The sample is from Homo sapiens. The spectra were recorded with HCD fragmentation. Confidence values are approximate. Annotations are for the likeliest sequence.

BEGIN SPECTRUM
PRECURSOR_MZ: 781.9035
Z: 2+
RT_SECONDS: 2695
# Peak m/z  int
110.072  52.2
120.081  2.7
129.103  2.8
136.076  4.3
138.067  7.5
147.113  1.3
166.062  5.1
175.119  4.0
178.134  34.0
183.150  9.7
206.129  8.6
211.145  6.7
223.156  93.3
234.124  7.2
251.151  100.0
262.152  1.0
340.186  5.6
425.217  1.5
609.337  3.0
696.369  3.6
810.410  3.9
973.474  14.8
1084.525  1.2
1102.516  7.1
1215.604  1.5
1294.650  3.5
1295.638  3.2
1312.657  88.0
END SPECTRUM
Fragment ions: 110.072 = imm. H | 136.076 = imm. Y | 175.119 = y1 | 183.150 = internal LP-CO | 211.145 = internal LP | 223.156 = a2 | 251.151 = b2 | 262.152 = y2 | 340.186 = internal PLE | 425.217 = y3 | 609.337 = y5 | 696.369 = y6 | 810.410 = y7 | 973.474 = y8 | 1102.516 = y9 | 1215.604 = y10 | 1294.650 = y11-H2O | 1295.638 = y11-NH3 | 1312.657 = y11
Best match: HLPLEYNSALYSR, probability 99%
PTMs: none
Molecular formula: C71H107N19O21
Bond coverage: 10 of 12
Protein match: Complement component C6 (C6, P13671)
Organism: Homo sapiens